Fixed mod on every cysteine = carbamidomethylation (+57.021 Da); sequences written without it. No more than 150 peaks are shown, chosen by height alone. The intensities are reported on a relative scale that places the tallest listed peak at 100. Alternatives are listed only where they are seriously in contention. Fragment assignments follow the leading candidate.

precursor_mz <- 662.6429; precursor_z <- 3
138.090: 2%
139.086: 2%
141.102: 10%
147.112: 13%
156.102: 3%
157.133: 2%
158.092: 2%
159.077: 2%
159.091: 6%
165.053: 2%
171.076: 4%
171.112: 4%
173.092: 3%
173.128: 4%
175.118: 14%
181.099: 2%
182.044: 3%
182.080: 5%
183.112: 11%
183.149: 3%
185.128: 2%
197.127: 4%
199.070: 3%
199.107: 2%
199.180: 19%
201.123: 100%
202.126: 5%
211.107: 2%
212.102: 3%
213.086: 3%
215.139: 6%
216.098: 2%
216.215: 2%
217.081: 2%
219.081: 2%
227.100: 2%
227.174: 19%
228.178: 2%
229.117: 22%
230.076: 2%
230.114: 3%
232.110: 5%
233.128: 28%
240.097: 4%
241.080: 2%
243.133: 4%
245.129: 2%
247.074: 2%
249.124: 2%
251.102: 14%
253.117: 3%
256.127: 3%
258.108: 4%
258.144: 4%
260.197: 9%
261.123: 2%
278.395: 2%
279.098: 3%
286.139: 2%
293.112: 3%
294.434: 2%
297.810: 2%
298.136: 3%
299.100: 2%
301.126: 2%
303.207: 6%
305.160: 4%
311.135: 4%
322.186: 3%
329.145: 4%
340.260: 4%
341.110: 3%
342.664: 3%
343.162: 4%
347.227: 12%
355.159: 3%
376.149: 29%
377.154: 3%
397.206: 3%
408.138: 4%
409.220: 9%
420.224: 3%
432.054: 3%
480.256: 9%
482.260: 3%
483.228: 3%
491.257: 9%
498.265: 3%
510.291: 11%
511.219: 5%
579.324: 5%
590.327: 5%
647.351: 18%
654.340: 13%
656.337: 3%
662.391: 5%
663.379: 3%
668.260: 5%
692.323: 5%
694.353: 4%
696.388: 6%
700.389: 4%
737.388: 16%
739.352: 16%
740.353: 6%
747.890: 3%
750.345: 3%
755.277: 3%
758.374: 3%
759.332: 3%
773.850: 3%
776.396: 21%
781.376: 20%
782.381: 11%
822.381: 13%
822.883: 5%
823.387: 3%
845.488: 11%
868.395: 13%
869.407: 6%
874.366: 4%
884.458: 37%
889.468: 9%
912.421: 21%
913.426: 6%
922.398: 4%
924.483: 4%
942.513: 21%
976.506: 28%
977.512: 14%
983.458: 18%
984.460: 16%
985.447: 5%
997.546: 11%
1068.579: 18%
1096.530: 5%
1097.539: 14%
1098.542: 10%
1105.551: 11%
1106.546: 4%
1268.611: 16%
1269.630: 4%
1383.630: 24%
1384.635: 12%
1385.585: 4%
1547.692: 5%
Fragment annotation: y1 at 147.11, y2 at 260.20, y3 at 347.23, y4 at 510.29, y5 at 647.35, y6 at 776.40, y7 at 889.47, y8 at 976.51, y9 at 1105.55, y10 at 1268.61, y11 at 1383.63, y11^2 at 692.32, y12^2 at 773.85, y13^2 at 822.38, b2 at 229.12, b3 at 343.16, y6-18 at 758.37, b2-18 at 211.11, a2 at 201.12, PYD internal at 376.15, DYE internal at 408.14, a2 iso1 at 202.13, PYD internal iso1 at 377.15, y13^2 iso1 at 822.88, y13^2 iso2 at 823.39, y8 iso1 at 977.51, y9 iso1 at 1106.55, y11 iso1 at 1384.64
Interpretation: DLNPYDYESIEHYSLK - almost certain
Calculated monoisotopic mass: 1984.9054 Da; Precursor error: +0.7 ppm; Bonds covered: 14 of 15; Residues the ladder does not order: D1-L2

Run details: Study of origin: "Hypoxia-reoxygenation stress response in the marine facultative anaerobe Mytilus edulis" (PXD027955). Material from Mytilus edulis was analysed. Conditions of this sample: material: digestive gland mitochondria; extract: phosphoprotein enrichment; treatment: hypoxia-reoxygenation (10 min anoxia, 15 min reoxygenation). Cleaved with trypsin. Data were collected on Q Exactive.